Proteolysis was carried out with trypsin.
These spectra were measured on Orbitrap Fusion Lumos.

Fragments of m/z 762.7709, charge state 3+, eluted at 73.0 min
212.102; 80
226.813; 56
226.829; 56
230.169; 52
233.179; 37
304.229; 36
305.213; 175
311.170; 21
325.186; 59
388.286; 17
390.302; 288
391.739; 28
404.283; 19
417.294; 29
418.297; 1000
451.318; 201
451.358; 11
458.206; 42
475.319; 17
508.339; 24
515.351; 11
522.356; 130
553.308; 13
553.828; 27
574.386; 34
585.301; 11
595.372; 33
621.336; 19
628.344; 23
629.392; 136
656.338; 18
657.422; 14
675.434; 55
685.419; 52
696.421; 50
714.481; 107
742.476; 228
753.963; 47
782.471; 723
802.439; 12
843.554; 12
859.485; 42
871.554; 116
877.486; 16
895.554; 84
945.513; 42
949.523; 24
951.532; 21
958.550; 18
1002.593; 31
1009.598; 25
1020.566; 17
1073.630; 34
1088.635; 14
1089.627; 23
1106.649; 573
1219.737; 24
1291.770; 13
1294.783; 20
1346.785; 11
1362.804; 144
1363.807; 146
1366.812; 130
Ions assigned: 451.32 (y_1 +K[+304.2071]), 508.34 (y_2 +G), 595.37 (y_3 +S), 696.42 (y_4 +T), 859.49 (y_5 +Y), 958.55 (y_6 +V), 628.34 (y_15+++), 404.28 (b_1 +[+304.2071]-V), 475.32 (b_2 +A), 574.39 (b_3 +V), 675.43 (b_4 +T), 871.55 (b_6 +PV), 657.42 (b_4-H2O), 305.21 (whole tag)
Likeliest peptide: [+304.2071]-VAVTPVPNVM[+15.9949]VYTSGK[+304.2071] - 90%
Calculated mass: 2285.2950 Da
Residues the ladder does not order: P5-V6, P7-M10
Further peaks fit a co-eluting peptide: [+304.2071]-LPNLPYAK[+304.2071] (2+), giving 515.35 (b_2), 522.36 (y_2), 629.39 (b_3), 685.42 (y_3), 742.48 (b_4), 782.47 (y_4), 895.55 (y_5), 1002.59 (b_6), 1009.60 (y_6), 1073.63 (b_7), 1106.65 (y_7)